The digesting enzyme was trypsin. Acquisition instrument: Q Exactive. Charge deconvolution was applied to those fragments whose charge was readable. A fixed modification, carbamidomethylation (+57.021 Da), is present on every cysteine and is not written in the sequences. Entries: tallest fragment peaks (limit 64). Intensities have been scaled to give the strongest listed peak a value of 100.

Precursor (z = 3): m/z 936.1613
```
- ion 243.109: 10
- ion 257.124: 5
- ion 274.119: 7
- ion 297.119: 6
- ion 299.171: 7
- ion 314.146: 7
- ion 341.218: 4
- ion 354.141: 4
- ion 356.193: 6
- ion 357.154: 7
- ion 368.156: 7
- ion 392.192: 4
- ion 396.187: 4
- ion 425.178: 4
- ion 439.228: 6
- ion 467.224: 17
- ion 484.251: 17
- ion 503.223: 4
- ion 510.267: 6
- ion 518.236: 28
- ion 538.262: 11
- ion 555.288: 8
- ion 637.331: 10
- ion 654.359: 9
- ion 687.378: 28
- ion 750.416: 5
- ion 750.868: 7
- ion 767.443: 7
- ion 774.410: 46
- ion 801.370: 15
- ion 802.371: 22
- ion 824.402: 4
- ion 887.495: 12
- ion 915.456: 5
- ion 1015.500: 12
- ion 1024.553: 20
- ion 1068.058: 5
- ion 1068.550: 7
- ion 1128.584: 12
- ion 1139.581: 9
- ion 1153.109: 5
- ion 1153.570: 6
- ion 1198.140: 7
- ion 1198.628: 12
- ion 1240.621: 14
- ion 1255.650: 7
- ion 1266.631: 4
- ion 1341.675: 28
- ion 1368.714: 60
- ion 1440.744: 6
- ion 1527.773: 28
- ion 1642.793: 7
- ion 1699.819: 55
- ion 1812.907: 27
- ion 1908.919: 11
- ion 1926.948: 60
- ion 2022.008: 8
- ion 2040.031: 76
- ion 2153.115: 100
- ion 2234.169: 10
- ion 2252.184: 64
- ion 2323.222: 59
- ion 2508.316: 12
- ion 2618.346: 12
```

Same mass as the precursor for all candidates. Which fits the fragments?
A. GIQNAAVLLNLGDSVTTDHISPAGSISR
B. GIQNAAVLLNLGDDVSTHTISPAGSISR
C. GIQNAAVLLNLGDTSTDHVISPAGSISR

GIQNAAVLLNLGDSVTTDHISPAGSISR, labeled A. Counting the matched b and y ions gives 23 for A, 18 for B and 18 for C.

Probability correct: 99%
Fragment assignments: 687.38 y7+; 774.41 y8+; 887.50 y9+; 1024.55 y10+; 1139.58 y11+; 1240.62 y12+; 1341.68 y13+; 1440.74 y14+; 1527.77 y15+; 1642.79 y16+; 1699.82 y17+; 1812.91 y18+; 1926.95 y19+; 2040.03 y20+; 2153.12 y21+; 2252.18 y22+; 2323.22 y23+; 2508.32 y25+; 299.17 b3+; 484.25 b5+; 555.29 b6+; 654.36 b7+; 767.44 b8+; 2022.01 y20-H2O+; 1068.06 y21-H2O++; 1068.55 y21-NH3++; 2234.17 y22-H2O+; 1153.11 y23-H2O++; 2618.35 y26-H2O+; 396.19 b4-NH3+; 467.22 b5-NH3+; 538.26 b6-NH3+; 637.33 b7-NH3+; 750.42 b8-NH3+; 243.11 internal QN; 257.12 internal NAA; 314.15 internal QNA; 341.22 internal LLN; 354.14 internal TDH; 356.19 internal IQN